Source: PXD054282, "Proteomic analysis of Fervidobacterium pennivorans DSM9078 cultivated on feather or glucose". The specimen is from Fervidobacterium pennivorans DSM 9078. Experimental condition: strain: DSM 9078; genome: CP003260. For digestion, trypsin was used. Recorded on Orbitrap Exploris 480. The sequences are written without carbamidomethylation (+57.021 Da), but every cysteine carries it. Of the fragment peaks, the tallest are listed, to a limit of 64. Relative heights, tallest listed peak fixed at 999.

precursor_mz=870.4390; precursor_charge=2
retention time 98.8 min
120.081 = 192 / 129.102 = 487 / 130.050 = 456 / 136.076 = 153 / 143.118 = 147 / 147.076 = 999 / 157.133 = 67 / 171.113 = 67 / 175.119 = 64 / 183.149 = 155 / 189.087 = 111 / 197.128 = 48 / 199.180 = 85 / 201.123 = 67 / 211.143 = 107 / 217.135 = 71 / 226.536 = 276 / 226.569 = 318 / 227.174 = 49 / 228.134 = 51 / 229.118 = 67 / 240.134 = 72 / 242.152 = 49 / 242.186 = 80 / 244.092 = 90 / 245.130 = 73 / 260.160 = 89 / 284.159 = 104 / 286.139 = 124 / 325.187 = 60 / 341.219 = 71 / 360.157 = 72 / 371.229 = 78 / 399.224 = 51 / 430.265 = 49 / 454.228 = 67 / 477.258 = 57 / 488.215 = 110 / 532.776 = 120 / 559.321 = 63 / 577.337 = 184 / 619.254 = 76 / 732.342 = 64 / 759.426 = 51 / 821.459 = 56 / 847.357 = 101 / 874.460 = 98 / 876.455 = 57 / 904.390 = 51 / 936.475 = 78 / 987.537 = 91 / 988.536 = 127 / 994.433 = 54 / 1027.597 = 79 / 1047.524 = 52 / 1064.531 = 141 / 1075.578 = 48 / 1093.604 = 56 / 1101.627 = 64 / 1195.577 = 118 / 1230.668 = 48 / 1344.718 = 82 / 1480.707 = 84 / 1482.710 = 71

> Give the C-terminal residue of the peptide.
Glutamine [Q].

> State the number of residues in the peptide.
Number of residues: 15.

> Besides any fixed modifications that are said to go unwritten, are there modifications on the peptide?
No modifications to list.

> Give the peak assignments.
147.076	y1
260.160	y2
189.087	b2
430.265	b4
577.337	b5
821.459	b7
936.475	b8
1064.531	b9
532.776	b9^2+
1195.577	b10
1480.707	b13
130.050	y1-17
242.152	y2-18
284.159	b3-18
559.321	b5-18
1047.524	b9-17
732.342	b13-17^2+
286.139	internal LDG
360.157	internal PFD
399.224	internal LDGI
488.215	internal PFDQ
619.254	internal PFDQM
120.081	Imm-F

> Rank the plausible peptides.
TSIKFPFDQMLDGIQ (99%)

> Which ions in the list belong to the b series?
b2, b4, b5, b7, b8, b9, b10 and b13.